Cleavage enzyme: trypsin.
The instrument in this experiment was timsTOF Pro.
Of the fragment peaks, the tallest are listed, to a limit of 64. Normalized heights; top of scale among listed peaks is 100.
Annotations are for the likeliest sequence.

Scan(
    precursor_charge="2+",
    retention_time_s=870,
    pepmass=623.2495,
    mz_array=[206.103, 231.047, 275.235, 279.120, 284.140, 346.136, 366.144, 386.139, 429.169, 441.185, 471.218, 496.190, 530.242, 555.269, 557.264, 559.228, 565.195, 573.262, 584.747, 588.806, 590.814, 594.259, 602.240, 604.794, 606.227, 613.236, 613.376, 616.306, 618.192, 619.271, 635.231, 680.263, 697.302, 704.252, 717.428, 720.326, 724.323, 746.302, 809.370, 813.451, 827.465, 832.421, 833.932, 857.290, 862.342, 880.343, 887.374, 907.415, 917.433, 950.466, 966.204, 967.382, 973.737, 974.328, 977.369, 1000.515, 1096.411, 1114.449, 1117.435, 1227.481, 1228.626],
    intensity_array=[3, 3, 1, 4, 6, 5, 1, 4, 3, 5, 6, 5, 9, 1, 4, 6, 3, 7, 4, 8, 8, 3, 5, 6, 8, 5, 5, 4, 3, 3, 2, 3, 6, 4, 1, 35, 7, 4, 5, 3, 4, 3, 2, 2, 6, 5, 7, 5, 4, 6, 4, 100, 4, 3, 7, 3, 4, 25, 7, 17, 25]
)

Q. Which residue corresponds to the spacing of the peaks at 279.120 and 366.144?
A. The two peaks differ by 87.024; this matches serine (S), residue mass 87.032.

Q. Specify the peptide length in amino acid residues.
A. Its length is 10 residues.

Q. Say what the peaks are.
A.
619.271	y5
720.326	y6
880.343	y7
967.382	y8
1114.449	y9
279.120	b2
366.144	b3
857.290	b7
602.240	y5-NH3
862.342	y7-H2O
496.190	int(FSC[+57.0215]T)

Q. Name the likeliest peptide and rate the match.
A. MFSC[+57.0215]TDDDVR, 0.99

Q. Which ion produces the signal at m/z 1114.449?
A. m/z 1114.449 is identified as y9, representing the last 9 residues (FSCTDDDVR), charge 1+.

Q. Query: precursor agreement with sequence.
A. The theoretical m/z is 623.2474, which gives an error of +3.4 ppm.